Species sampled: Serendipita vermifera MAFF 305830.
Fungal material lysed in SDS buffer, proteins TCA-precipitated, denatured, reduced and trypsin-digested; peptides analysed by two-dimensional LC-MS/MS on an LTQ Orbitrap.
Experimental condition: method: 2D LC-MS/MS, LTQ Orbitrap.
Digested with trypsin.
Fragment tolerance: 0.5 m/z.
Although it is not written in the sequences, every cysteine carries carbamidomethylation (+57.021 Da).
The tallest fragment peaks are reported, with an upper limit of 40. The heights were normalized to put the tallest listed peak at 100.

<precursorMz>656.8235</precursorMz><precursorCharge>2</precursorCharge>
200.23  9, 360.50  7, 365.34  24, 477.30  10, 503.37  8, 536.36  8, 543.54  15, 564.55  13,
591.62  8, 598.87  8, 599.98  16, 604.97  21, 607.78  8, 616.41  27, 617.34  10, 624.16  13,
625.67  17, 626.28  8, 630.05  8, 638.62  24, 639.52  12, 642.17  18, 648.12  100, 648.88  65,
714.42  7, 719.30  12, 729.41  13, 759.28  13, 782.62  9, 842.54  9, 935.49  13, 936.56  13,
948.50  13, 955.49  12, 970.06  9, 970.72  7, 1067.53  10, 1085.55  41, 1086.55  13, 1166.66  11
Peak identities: 200.23 = a2, 365.34 = y7^2+, 543.54 = y10^2+, 599.98 = y11^2+, 616.41 = y6, 617.34 = y6 isotope, 648.12 = parent-H2O^2+, 729.41 = y7, 842.54 = y8, 935.49 = b8, 970.72 = y9, 1067.53 = y10-H2O, 1085.55 = y10, 1086.55 = y10 isotope, 1166.66 = b11
Peptide candidates:
1. NIDQLISEGSSK with a sodium ion in place of a proton (+21.982 Da); the site is not settled (probable, 90%)
From protein: 60S acidic ribosomal protein P2 (M408DRAFT_12672, A0A0C2W484); Taxon: Serendipita vermifera; Measured neutral mass: 1311.632 Da